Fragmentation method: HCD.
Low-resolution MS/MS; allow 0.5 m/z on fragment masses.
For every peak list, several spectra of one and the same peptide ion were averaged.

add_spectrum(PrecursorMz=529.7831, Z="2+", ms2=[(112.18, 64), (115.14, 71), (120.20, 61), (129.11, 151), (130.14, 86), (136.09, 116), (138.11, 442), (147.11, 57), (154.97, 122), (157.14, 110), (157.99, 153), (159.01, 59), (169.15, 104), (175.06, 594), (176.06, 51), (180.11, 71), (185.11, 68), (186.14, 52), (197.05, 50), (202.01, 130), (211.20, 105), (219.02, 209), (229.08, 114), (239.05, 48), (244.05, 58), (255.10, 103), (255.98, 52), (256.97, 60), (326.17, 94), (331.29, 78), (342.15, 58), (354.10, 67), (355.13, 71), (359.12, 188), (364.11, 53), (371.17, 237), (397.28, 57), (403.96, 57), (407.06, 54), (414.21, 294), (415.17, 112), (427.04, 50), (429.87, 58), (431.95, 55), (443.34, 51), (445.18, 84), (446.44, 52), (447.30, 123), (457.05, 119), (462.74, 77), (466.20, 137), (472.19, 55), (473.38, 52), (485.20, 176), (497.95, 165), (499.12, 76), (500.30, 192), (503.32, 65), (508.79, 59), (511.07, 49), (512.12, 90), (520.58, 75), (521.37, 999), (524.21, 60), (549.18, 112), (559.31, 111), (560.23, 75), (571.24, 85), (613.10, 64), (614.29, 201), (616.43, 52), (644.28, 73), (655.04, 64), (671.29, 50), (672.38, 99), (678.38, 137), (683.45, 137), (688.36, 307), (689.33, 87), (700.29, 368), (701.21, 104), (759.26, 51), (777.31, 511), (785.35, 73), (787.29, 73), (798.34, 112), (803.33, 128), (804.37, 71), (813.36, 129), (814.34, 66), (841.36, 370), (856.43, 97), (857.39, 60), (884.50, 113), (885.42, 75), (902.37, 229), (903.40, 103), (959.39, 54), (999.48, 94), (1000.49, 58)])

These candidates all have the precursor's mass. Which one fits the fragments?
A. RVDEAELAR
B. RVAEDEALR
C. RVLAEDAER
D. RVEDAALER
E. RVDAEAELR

A.

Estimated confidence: confident, 99%
Annotation:
129.11  a1
157.14  y1-H2O
175.06  y1
229.08  y2-NH3
239.05  b2-NH3
342.15  y3-NH3
354.10  b3-NH3
359.12  y3
371.17  b3
472.19  a4
500.30  b4
559.31  y5
571.24  b5
671.29  y6-NH3
688.36  y6
689.33  y6 isotope
700.29  b6
701.21  b6 isotope
803.33  y7
804.37  y7 isotope
813.36  b7
814.34  b7 isotope
856.43  a8
884.50  b8
902.37  y8
903.40  y8 isotope